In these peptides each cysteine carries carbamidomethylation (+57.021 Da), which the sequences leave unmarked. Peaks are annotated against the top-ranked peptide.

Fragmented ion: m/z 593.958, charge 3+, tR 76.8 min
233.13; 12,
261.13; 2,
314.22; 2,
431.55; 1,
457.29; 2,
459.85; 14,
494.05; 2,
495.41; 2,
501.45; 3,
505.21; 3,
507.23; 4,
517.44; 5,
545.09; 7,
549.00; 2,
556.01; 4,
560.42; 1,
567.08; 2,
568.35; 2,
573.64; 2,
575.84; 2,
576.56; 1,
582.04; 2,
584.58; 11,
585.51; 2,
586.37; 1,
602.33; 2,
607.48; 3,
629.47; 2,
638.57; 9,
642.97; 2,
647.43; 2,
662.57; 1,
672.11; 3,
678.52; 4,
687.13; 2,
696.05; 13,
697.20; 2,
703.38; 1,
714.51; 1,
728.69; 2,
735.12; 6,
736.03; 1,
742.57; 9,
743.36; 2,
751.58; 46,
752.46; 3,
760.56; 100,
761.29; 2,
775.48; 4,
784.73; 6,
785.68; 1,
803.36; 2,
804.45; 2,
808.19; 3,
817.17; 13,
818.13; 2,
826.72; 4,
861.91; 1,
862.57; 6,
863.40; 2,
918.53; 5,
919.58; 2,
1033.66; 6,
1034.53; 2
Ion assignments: 233.13 [a2] | 261.13 [b2] | 457.29 [y3] | 459.85 [y7++] | 505.21 [b4] | 517.44 [y8++] | 602.33 [b5-NH3] | 638.57 [y10++] | 696.05 [y11++] | 751.58 [y12-H2O++] | 760.56 [y12++] | 817.17 [y13++] | 862.57 [b7] | 863.40 [b7 13C] | 918.53 [y7] | 1033.66 [y8] | 1034.53 [y8 13C]
Peptide: FIEDNKN[Deamidated]GFKEFYK
Assignment confidence: 0.98
Modified residues: deamidation on N7; Monoisotopic mass: 1778.8516 Da; Matched intensity: 65%; Backbone bonds with an ion: 7 of 13; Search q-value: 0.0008; Order not shown by the fragments: N5-K6, G8-E11, F12-K14

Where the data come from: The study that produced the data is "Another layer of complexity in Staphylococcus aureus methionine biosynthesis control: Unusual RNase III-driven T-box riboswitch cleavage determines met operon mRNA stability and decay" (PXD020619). organism=Staphylococcus aureus subsp. aureus str. Newman. Proteins were proteolysed with trypsin. Ion dissociation was performed by CID. Low-resolution MS/MS; allow 0.5 m/z on fragment masses.